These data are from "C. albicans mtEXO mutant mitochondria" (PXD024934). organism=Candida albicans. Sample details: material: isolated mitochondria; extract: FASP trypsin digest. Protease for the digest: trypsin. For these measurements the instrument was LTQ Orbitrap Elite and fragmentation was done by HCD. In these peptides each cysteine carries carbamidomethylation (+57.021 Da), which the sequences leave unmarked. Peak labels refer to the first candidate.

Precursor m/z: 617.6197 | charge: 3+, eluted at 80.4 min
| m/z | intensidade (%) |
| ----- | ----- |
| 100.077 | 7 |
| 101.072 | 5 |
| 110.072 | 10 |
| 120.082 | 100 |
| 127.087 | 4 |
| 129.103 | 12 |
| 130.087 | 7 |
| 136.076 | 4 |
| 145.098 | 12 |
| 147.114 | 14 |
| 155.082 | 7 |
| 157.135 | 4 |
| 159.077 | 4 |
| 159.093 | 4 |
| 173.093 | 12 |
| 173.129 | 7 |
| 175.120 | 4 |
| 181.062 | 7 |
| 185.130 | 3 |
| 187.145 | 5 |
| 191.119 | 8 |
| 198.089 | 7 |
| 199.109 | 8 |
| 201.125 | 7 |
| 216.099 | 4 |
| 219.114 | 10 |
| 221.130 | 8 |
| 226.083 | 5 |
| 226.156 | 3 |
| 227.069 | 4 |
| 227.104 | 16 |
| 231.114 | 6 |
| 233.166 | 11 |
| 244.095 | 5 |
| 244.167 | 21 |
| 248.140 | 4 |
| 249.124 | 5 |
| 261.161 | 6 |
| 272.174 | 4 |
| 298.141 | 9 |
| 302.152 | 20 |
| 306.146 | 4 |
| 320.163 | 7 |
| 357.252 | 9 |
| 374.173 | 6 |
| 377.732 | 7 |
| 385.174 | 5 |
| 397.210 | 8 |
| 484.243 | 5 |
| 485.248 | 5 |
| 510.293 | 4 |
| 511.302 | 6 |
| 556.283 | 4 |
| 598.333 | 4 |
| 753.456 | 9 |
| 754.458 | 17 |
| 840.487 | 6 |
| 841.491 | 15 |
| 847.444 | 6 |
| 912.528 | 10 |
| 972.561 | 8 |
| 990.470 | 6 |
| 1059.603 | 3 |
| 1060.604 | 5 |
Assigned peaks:
ion	m/z
imm(F)	120.082
y1	147.114
y1-18	129.103
y3-18^2	173.093
imm(H)	110.072
y1-17	130.087
internal PEF	374.173
y8	990.470
b2	244.095
b2-18	226.083
a1	101.072
b2-17	227.069
a2	216.099
Hits:
- QDPEFMINTHQFSEK (0.60)
Neutral mass: 1849.837 Da